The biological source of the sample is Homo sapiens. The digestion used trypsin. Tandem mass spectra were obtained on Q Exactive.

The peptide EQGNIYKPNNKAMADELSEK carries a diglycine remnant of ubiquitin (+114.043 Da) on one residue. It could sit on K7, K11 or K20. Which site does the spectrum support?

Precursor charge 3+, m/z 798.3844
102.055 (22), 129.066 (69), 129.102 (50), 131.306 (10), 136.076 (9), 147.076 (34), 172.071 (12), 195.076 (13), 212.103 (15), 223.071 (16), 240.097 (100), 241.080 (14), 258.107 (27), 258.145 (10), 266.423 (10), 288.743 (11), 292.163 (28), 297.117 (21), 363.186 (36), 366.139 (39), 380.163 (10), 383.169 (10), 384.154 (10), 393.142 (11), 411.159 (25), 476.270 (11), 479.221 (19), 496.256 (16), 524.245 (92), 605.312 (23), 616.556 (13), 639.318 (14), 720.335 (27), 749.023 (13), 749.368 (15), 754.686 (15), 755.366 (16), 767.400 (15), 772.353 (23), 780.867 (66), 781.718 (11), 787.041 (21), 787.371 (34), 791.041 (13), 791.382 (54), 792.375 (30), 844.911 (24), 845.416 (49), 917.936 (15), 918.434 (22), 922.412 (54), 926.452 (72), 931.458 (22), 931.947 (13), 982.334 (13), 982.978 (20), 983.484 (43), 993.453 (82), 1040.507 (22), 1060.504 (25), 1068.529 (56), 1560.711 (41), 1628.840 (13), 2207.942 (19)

Putting the modification on K11 matches y13++ at 780.867 and y13 at 1560.711; putting it on K7 does not. ion(s): y7 at 791.382, y8 at 922.412 and y9 at 993.453 | fits: K11 | does not fit: K20. The answer is K11, corresponding to EQGNIYKPNNK[+114.0429]AMADELSEK.

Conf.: 98%
Ions assigned:
b2-H2O 240.10
b5-H2O 524.25
y9 993.45
y15++ 926.45
y13++ 780.87
y18++ 1068.53
y7 791.38
y8 922.41
y1-H2O 129.10
y16++ 13C 983.48
y13 1560.71
y3 363.19
parent-H2O+++ 792.38
internal YK 292.16
y6 720.34
b2 258.11
b4-H2O 411.16
y14++ 844.91
y5 605.31
y13-NH3++ 772.35
a1 102.06
y15-NH3++ 13C 918.43
b3-H2O 297.12
y16++ 982.98
y19+++ 755.37
internal PN 212.10
y15-NH3++ 917.94
b2-NH3 241.08
internal PNNK[+114.0429]A 639.32
internal GN 172.07
y4 476.27
y2-H2O 258.15
Y immonium 136.08